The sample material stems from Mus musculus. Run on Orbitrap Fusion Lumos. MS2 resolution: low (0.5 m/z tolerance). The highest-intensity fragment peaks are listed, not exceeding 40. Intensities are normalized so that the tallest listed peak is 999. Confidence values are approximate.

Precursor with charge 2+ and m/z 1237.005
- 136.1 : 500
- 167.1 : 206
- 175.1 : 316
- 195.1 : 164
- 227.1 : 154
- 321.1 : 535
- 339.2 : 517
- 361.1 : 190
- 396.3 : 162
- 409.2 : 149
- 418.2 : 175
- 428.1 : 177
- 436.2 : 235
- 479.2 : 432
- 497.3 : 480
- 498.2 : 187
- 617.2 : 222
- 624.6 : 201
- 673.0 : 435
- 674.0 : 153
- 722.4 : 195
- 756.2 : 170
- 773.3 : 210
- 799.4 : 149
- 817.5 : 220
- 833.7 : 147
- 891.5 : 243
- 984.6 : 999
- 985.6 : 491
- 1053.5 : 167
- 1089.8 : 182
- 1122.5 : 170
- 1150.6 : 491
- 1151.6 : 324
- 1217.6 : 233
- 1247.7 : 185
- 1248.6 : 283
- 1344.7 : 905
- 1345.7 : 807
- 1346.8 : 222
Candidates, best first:
1. AS[Phospho]PTGTPGTT[Phospho]PPPS[Phospho]PGGGVGGAAWR: 40%
2. ASPTGT[Phospho]PGTT[Phospho]PPPS[Phospho]PGGGVGGAAWR: 20%
3. AS[Phospho]PTGTPGT[Phospho]TPPPS[Phospho]PGGGVGGAAWR: 10%
4. ASPTGTPGT[Phospho]T[Phospho]PPPS[Phospho]PGGGVGGAAWR: 5%
The doubt is over which residue is modified.
Precursor neutral mass: 2471.995 Da
Fragment assignments, taking the likeliest candidate: y1 at 175.1; b4-H3PO4 at 339.2; y2 at 361.1; b5-H3PO4 at 396.3; a4 at 409.2; b6-H3PO4 at 497.3; b6-H3PO4+i at 498.2; y6 at 617.2; y14-H3PO4^2 or y13^2 at 624.6; y15-H3PO4^2 at 673.0; y8 at 773.3; y18^2 at 891.5; y11 at 984.6; y11+i at 985.6; y12-H3PO4 at 1053.5; y13-H3PO4 at 1150.6; y14-H3PO4 at 1247.7; y13 at 1248.6; y15-H3PO4 at 1344.7